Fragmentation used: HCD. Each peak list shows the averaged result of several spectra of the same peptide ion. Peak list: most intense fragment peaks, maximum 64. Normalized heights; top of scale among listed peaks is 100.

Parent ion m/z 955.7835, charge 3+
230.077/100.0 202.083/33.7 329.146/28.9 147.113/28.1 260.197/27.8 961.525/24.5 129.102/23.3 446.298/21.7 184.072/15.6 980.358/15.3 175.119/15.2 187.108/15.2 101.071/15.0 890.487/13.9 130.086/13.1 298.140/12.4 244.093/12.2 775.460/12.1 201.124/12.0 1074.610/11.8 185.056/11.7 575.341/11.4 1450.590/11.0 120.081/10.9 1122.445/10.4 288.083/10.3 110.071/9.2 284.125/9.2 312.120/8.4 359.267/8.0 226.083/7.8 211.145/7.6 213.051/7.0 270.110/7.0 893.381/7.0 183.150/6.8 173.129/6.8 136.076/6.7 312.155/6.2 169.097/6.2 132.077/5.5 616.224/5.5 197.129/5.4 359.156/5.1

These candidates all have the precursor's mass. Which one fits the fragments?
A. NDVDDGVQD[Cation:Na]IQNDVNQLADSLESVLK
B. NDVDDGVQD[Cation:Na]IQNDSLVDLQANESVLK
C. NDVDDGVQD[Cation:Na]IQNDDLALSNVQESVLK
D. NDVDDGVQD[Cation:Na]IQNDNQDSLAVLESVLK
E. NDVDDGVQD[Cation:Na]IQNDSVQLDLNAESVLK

Candidate A.

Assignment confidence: confident, 99%
Peak labels: 101.071 (Q immonium), 129.102 (y1-H2O), 130.086 (y1-NH3), 147.113 (y1), 169.097 (internal SV-H2O), 173.129 (internal SL-CO), 187.108 (internal SV), 201.124 (internal SL), 202.083 (a2), 213.051 (b2-NH3), 230.077 (b2), 260.197 (y2), 288.083 (internal DDG), 312.120 (b3-NH3), 329.146 (b3), 359.267 (y3), 446.298 (y4), 575.341 (y5), 616.224 (b6), 775.460 (y7), 890.487 (y8), 961.525 (y9), 980.358 (b9), 1074.610 (y10), 1450.590 (b13)